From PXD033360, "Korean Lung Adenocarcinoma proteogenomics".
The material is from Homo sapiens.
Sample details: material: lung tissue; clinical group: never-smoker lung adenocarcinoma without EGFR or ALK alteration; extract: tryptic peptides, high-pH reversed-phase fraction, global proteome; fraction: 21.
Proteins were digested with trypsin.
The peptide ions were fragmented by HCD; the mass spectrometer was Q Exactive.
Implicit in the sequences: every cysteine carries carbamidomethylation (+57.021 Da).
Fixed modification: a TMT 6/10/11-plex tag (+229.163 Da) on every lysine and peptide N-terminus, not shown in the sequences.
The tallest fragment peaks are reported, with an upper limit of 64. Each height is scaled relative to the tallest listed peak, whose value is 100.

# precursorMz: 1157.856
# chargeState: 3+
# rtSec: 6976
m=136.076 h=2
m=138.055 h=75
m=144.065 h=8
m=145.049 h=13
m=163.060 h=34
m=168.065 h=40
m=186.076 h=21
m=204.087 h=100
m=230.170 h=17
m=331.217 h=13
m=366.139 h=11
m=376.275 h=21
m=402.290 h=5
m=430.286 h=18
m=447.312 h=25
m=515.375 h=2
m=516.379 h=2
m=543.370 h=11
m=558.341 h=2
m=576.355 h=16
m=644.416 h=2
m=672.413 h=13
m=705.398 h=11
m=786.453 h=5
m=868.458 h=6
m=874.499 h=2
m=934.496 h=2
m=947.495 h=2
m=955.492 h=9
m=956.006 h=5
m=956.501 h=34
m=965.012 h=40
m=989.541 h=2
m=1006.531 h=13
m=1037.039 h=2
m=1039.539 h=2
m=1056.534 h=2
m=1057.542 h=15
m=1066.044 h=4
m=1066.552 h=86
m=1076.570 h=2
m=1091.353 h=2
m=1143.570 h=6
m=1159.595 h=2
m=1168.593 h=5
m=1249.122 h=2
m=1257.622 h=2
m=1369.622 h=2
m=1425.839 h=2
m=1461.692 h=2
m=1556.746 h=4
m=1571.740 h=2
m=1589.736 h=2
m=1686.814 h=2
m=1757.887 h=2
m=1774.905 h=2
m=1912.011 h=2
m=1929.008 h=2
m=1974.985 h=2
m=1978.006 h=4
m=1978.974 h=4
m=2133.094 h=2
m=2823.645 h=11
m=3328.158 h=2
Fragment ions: 136.076 (Y immonium), 138.055 (oxonium HexNAc fragment), 144.065 (oxonium HexNAc fragment), 168.065 (oxonium HexNAc-2H2O), 186.076 (oxonium HexNAc-H2O), 204.087 (oxonium HexNAc), 230.170 (cleaved tag), 331.217 (b1), 366.139 (oxonium HexHexNAc), 376.275 (y1), 402.290 (a2), 430.286 (b2), 447.312 (y2), 515.375 (a3), 516.379 (a3 M+1), 543.370 (b3), 558.341 (y3-H2O), 576.355 (y3), 644.416 (a4), 672.413 (b4), 705.398 (y4), 786.453 (b5), 868.458 (y5), 955.492 (y6), 956.501 (y6 M+1), 965.012 (Y0++), 1056.534 (y7), 1057.542 (y7 M+1), 1066.552 (Y1++), 1143.570 (y8), 1249.122 (Y3++), 1257.622 (y9), 1369.622 (y10-NH3), 1929.008 (Y0)
Rank 1: TVLEN(+1540.53)STSYEEAK at M+2
Estimated probability: 0.90
Calculated mass: 3468.5429 Da
Matched intensity: 82%
Backbone bonds with an ion: 12 of 12
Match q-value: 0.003
Measured neutral mass: 3470.546 Da (M+2 peak)
Stretches of unproven order: none